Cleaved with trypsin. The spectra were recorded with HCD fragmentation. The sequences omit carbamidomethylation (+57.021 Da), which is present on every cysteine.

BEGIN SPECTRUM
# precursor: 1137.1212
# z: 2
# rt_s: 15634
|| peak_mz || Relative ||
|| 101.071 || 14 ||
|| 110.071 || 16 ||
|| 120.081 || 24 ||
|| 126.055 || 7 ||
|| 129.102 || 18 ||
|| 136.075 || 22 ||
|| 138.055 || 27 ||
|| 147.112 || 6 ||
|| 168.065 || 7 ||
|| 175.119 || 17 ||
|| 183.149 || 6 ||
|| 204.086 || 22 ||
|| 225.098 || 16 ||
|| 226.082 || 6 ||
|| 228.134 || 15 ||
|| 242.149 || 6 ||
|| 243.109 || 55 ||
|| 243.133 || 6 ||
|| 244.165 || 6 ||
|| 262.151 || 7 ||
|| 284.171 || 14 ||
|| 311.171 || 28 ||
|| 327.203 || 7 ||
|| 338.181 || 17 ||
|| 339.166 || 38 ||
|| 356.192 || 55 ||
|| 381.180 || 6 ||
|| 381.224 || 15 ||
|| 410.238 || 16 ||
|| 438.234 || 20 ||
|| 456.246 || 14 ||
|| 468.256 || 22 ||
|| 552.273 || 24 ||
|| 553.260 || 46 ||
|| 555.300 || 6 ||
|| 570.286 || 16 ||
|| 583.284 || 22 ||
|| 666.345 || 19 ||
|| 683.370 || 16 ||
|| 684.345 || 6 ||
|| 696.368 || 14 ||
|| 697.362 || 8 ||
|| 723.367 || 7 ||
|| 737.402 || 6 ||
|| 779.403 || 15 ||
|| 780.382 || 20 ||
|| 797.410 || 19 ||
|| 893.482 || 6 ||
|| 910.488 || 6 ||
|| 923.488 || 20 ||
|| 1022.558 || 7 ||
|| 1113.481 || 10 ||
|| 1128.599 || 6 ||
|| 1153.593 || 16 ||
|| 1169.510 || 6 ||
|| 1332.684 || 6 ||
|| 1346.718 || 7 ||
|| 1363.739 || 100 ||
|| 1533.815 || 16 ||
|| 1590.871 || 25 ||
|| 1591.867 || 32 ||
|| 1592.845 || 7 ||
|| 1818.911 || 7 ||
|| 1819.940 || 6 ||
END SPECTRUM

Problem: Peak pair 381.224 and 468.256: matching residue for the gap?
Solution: The gap equals 87.032 and corresponds to serine (S), which has a residue mass of 87.032.

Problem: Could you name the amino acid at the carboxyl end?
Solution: Lysine, i.e. K.

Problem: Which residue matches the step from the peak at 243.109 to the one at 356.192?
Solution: A residue mass of 113.084, that of leucine or isoleucine (L/I), matches the observed gap of 113.083.

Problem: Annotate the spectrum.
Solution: 1363.739 -> y(12); 243.109 -> b(2); 356.192 -> b(3); 553.260 -> b(5)-NH3; 339.166 -> b(3)-NH3; 1591.867 -> y(15) isotope; 1590.871 -> y(15); 552.273 -> b(5)-H2O; 583.284 -> y(5); 468.256 -> y(4); 438.234 -> b(4)-NH3; 923.488 -> y(8); 780.382 -> b(8)-NH3; 666.345 -> b(6)-NH3; 797.410 -> b(8); 129.102 -> y(1)-H2O; 338.181 -> b(3)-H2O; 110.071 -> Imm-H; 570.286 -> b(5); 1153.593 -> y(10); 683.370 -> b(6); 225.098 -> b(2)-H2O; 779.403 -> b(8)-H2O; 381.224 -> y(3); 228.134 -> int NI; 696.368 -> y(6); 456.246 -> int NILD; 284.171 -> y(2); 101.071 -> a(1); 1022.558 -> y(9); 723.367 -> b(7)-NH3; 327.203 -> int NIV; 1346.718 -> y(12)-NH3; 910.488 -> b(9); 226.082 -> b(2)-NH3; 893.482 -> b(9)-NH3; 1128.599 -> precursor-NH3++; 147.112 -> y(1)

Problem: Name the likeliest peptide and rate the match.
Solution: QNIVDLGGLPIMVNILDSPHK
How sure: 99%

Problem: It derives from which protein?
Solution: Outer dynein arm-docking complex subunit 2 (ODAD2, Q5T2S8), residues 529 to 549.

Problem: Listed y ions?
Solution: y1, y2, y3, y4, y5, y6, y8, y9, y10, y12 and y15.

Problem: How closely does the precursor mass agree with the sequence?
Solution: Theoretical m/z = 1137.1197, thus error = +1.3 ppm.